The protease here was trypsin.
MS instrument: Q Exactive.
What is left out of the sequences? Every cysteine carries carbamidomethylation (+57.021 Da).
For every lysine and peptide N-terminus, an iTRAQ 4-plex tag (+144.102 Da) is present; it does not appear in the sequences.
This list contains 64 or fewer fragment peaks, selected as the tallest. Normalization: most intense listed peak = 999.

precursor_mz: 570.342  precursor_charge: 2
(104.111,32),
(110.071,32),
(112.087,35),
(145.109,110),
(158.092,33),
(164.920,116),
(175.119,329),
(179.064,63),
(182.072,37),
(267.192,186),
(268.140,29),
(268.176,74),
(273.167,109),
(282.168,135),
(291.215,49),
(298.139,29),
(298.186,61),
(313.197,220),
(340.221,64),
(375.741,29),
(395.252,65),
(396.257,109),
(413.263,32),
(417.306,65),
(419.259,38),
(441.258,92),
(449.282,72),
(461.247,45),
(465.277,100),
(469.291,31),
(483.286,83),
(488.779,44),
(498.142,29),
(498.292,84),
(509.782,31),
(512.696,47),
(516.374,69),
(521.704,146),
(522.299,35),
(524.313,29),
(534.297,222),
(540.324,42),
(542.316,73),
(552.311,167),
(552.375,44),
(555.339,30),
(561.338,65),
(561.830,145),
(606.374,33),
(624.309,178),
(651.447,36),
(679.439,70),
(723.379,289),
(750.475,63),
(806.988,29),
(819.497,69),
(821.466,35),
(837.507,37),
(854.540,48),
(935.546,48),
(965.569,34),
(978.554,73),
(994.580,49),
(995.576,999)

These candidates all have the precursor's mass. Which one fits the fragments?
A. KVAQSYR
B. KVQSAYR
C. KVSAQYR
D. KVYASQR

Result: D, KVYASQR.

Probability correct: 0.99
What each peak is:
- immonium R-NH3, 112.087
- intact tag, 145.109
- y1-NH3, 158.092
- y1, 175.119
- b4^2, 375.741
- b1, 417.306
- b5^2, 419.259
- y4, 461.247
- b6^2, 483.286
- b2, 516.374
- precursor-H2O^2, 561.338
- precursor-NH3^2, 561.830
- y5, 624.309
- a3, 651.447
- b3, 679.439
- y6, 723.379
- b4, 750.475
- b5-H2O, 819.497
- b5, 837.507
- b6, 965.569